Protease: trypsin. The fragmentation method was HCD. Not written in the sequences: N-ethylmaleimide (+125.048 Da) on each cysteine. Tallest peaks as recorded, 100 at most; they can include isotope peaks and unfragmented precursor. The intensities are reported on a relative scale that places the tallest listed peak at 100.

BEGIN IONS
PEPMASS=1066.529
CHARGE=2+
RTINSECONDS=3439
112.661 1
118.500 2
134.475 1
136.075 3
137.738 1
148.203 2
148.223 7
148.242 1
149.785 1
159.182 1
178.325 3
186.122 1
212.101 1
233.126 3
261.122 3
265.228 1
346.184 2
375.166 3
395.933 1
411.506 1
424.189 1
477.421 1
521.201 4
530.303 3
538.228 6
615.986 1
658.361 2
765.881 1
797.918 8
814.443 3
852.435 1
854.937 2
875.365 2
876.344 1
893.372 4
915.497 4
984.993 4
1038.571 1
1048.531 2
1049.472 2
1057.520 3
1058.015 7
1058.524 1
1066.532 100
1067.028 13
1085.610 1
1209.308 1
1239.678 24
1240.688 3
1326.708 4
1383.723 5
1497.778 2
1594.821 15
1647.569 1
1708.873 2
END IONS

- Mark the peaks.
  136.075: Y immonium | 212.101: int(NP) | 233.126: a2 | 261.122: b2 | 346.184: y3 | 375.166: int(PYN) | 424.189: b3 | 521.201: b4-NH3 | 530.303: y5 | 538.228: b4 | 658.361: y6 | 797.918: y17 2+ | 814.443: y8 | 854.937: y18 2+ | 875.365: b8-H2O | 876.344: b8-NH3 | 893.372: b8 | 915.497: y9 | 984.993: y20 2+ | 1057.520: parent-H2O 2+ | 1058.015: parent-NH3 2+ | 1058.524: parent-NH3 2+ iso1 | 1066.532: parent 2+ | 1067.028: parent 2+ iso1 | 1085.610: y11 | 1239.678: y13 | 1240.688: y13 iso1 | 1326.708: y14 | 1383.723: y15 | 1497.778: y16 | 1594.821: y17 | 1708.873: y18

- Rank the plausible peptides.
  #1 YPYNPNGSPGGITGVQALNGR (confident, 99%)

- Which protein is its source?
  Phosphoribosylformylglycinamidine synthase (RHTO0S_05e01354g, A0A061ARW5, Rhodotorula toruloides), residues 1304 to 1324 (not unique: other genes encoding it, 2).

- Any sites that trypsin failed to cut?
  No missed cleavages.

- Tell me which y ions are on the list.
  y3, y5, y6, y8, y9, y11, y13, y14, y15, y16, y17, y18 and y20.

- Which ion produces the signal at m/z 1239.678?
  The ion y13 gives the peak at m/z 1239.678; it corresponds to the last 13 residues (PGGITGVQALNGR), charge 1+.